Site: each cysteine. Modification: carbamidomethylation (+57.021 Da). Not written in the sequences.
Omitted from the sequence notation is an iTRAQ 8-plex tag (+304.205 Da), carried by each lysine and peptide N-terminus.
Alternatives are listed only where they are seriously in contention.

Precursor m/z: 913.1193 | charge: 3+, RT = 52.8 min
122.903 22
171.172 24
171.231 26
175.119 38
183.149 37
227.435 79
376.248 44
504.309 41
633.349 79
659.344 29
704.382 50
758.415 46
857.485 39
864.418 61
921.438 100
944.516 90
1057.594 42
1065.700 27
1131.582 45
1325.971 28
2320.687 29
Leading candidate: AQEACGPLEM[Oxidation]DSALSVVQNLER
Probability correct: 0.99
Other candidates: none close
Modified residues: oxidation on M10
Monoisotopic mass: 2736.3365 Da
Precursor error: -0.2 ppm
Share of listed intensity explained: 72%
Cleavages seen: 13 of 21
Neutral mass: 2736.336 Da
Order not fixed by the main ion series: P7-L8, E9-A13, Q18-E21
Peak annotations: 175.119 = y1, 659.344 = y5, 758.415 = y6, 857.485 = y7, 944.516 = y8, 1057.594 = y9, 376.248 = b1, 504.309 = b2, 633.349 = b3, 704.382 = b4, 864.418 = b5, 921.438 = b6, 1131.582 = b8

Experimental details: The sample originates from Capra hircus. Conditions of this sample: strain: Anhui white goat; material: ovary; itraq mix: prepubertal and pubertal ovaries. The digestion used trypsin. MS used: Q Exactive HF.